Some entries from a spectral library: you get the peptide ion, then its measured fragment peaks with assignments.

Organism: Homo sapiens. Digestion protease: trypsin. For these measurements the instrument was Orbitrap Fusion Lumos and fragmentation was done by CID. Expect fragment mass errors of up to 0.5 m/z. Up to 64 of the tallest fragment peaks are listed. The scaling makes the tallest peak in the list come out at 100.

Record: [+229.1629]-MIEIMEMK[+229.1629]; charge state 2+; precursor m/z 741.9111
230.2 27
333.3 19 a1
360.4 3
361.2 54 b1
376.3 29 y1
446.3 12 a2
474.4 39 b2
475.4 4 b2 M+1
505.4 4 y6^2
506.4 4
507.4 68 y2
575.4 11 a3
592.3 6
602.6 4
603.4 100 b3
618.5 5 y3-H2O
620.5 3
629.0 3
636.5 38 y3
663.1 10
683.2 9
688.5 8 a4
715.9 5
716.5 64 b4
717.8 5
719.0 3
720.1 4
722.0 4
724.1 7
726.1 4
729.3 4
733.0 20 precursor-H2O^2
754.0 10
767.5 73 y4
768.4 3 y4 M+1
791.7 10
819.6 4 a5
820.7 5
827.1 3
847.6 37 b5
848.4 3 b5 M+1
863.5 3 y5-NH3
866.0 5
880.6 72 y5
881.5 4 y5 M+1
924.5 3
948.6 6 a6
976.0 3
976.7 71 b6
991.6 10 y6-H2O
1009.7 81 y6
1049.6 4
1107.7 23 b7
1122.8 74 y7
1123.8 5 y7 M+1
1125.6 9
1253.8 29
1307.7 7
1310.7 5
1324.8 51
1325.8 51
1326.8 21
1327.8 41
1328.8 38
Probability correct: 0.99

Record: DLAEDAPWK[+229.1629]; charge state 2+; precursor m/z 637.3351
201.1 2
229.1 2
300.2 3 b3
316.1 1
330.2 2
344.2 2
376.3 7 y1
387.2 1
429.2 4 b4
439.6 12
457.5 3
466.5 2
484.2 2
486.4 1
487.8 2 y6^2
490.1 4
504.4 1
508.1 14
523.3 9 y7^2
526.3 4 b5-H2O
540.5 2
544.3 7 b5
562.4 3 y2
570.3 1
587.4 3 a6
590.4 1
597.3 10 b6-H2O
605.4 17
606.9 2
615.3 63 b6
616.5 5 b6 M+1
619.4 3
620.8 2
625.5 22
626.6 1
628.4 9 precursor-H2O^2
658.6 2
659.5 100 y3
712.4 2 b7
730.6 11 y4
767.9 1
845.5 11 y5
848.9 1
877.6 5
878.6 4
898.4 3 b8
930.6 2
931.6 1
974.6 5 y6
1015.6 1
1032.6 2
1033.6 2
1045.6 1
Probability correct: 0.99